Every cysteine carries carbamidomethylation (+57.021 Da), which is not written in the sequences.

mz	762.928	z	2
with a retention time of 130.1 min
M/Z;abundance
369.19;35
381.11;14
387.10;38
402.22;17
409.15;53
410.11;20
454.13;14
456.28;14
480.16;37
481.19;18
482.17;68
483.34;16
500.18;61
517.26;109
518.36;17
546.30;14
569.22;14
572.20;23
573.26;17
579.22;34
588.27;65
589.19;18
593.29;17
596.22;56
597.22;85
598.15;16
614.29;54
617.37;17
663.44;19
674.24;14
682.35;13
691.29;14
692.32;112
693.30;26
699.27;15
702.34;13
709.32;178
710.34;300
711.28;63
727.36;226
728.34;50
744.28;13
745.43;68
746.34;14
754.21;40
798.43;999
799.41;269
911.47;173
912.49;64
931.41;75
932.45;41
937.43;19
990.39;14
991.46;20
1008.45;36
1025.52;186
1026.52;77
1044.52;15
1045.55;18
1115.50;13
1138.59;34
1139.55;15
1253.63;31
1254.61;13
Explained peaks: y7 at 798.43, b7-NH3 at 710.34, y7 isotope at 799.41, b7 at 727.36, y9 at 1025.52, b7-H2O at 709.32, y8 at 911.47, y4 at 517.26, b6-NH3 at 597.22, y9 isotope at 1026.52, b5-H2O at 482.17, y5 at 588.27, y8 isotope at 912.49, b7-NH3 isotope at 711.28, b6-H2O at 596.22, b6 at 614.29, b7 isotope at 728.34, b4 at 387.10, b4-H2O at 369.19, y10 at 1138.59, y11 at 1253.63, b10-NH3 at 991.46, y5 isotope at 589.19, y4 isotope at 518.36, b5-H2O isotope at 483.34, b6-NH3 isotope at 598.15, y10 isotope at 1139.55, y11 isotope at 1254.61
Interpretation: GTIDLNLPLADNLR, secure, 99%
Chemical formula: C66H113N19O22; Bond coverage: 7 of 13; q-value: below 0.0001; Protein: Fructose-1,6-bisphosphatase 1 class 2 (glpX, P0A9C9)

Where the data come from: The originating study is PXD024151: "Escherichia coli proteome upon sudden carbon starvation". The sample analysed here came from Escherichia coli. Cells lysed in urea/SDS with bead beating, reduced, alkylated, S-trap trypsin digestion, C18 desalting; nano reversed-phase C18 LC, 150 min gradient, LTQ Orbitrap Elite data-dependent top-20 CID. Conditions of this sample: material: cells. Proteins were subjected to digestion with trypsin. The instrument was LTQ Orbitrap Elite, and the fragmentation method was CID. Low-resolution MS/MS; allow 0.5 m/z on fragment masses.